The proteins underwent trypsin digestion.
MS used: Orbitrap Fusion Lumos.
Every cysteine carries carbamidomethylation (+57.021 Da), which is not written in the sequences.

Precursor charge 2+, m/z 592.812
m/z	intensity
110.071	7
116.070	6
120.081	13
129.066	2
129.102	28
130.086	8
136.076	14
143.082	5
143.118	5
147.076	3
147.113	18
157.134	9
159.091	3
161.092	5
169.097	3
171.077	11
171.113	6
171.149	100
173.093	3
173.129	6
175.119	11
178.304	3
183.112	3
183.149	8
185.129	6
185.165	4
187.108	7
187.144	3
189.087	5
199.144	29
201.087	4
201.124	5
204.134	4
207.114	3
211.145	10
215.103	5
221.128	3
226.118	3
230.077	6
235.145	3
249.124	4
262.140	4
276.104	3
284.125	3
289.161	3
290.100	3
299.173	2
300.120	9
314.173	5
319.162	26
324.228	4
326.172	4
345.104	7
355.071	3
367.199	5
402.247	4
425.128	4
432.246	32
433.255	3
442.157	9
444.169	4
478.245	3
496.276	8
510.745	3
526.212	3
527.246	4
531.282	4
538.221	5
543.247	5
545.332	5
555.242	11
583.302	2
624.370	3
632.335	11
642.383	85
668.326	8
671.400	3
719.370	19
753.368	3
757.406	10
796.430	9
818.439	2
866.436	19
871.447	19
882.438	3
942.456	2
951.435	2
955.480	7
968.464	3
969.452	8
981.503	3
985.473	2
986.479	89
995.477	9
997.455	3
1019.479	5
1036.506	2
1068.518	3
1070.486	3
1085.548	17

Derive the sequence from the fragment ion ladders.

Charge 2+ and m/z 592.812 put the neutral mass of the precursor at 1183.609 Da.

For the y series, read from the C-terminus and start from water plus a proton (19.018):
y1 147.113: +128.095 = K
y2 262.140: +115.027 = D
y3 319.162: +57.022 = G
y4 432.246: +113.084 = L/I
y5 545.332: +113.086 = L/I
y6 642.383: +97.051 = P
y7 757.406: +115.023 = D
y8 871.447: +114.041 = N
y9 986.479: +115.032 = maybe D
y10 1085.548: +99.069 = V
Step from the final y ion to the whole peptide (MH+): 99.07 = V

Here is the b series, read from the N-terminus and starting from a proton (1.007):
b2 199.144: +198.137 = maybe V + V
b3 314.173: +115.029 = maybe D
b5 543.247: +229.074 = perhaps D + N (order unknown)

Putting the steps together: VV[gap 115.029]NDPLLGDK. This is not a full sequence. Mass does not tell L from I, so L stands for either.

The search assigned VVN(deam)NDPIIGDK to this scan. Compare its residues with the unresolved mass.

115.029 = N(deam) (calculated 115.027)
Its calculated mass is 1183.608 Da, and the precursor gives 1183.609.

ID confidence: confident, 99%
Peak annotations: 129.102 (y1-H2O); 130.086 (y1-NH3); 143.118 (int. IG-CO); 147.113 (y1); 171.113 (int. IG); 171.149 (a2); 183.149 (int. PI-CO); 187.108 (int. VN(deam)-CO); 199.144 (b2); 211.145 (int. PI); 215.103 (int. VN(deam)); 230.077 (int. N(deam)N); 262.140 (y2); 314.173 (b3); 319.162 (y3); 324.228 (int. PII); 326.172 (int. DPI); 345.104 (int. N(deam)ND); 432.246 (y4); 442.157 (int. N(deam)NDP); 496.276 (int. PIIGD); 526.212 (b5-NH3); 543.247 (b5); 545.332 (y5); 624.370 (y6-H2O); 642.383 (y6); 757.406 (y7); 871.447 (y8); 968.464 (y9-H2O); 969.452 (y9-NH3); 986.479 (y9); 1068.518 (y10-NH3); 1085.548 (y10)